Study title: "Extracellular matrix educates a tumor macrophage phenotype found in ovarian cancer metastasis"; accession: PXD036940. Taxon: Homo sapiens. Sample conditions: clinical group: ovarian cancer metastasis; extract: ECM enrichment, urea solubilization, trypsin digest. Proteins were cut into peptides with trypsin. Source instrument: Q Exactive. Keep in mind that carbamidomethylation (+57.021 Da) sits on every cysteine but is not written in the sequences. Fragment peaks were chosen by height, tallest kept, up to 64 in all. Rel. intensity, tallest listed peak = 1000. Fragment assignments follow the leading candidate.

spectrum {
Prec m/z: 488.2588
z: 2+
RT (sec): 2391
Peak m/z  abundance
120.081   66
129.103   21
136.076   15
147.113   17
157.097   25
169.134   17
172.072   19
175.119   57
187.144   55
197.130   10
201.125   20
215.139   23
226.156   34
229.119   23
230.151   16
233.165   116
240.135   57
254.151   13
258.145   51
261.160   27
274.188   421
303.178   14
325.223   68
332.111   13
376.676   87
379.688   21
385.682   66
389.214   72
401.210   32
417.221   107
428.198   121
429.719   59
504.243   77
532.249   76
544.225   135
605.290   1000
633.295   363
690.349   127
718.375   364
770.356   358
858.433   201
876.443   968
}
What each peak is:
m/z 175.119: y1 +R
m/z 274.188: y2 +V
m/z 389.214: y3 +D
m/z 504.243: y4 +D
m/z 605.290: y5 +T
m/z 718.375: y6 +I
m/z 876.443: y8 +GT
m/z 157.097: b2 +VG
m/z 258.145: b3 +T
m/z 401.210: y7-H2O++
m/z 858.433: y8-H2O
m/z 429.719: y8-H2O++
m/z 240.135: b3-H2O
m/z 129.103: a2
m/z 230.151: a3
m/z 187.144: internal-TI-CO
m/z 197.130: internal-TI-H2O
m/z 215.139: internal-TI
m/z 332.111: internal-TDD
Rank 1: VGTITDDVR, near certain, 99%
Modifications: none; Chemical formula: C40H70N12O16; Precursor mass error: -0.2 ppm; Explained intensity: 65%; Cleavages seen: 8 of 8; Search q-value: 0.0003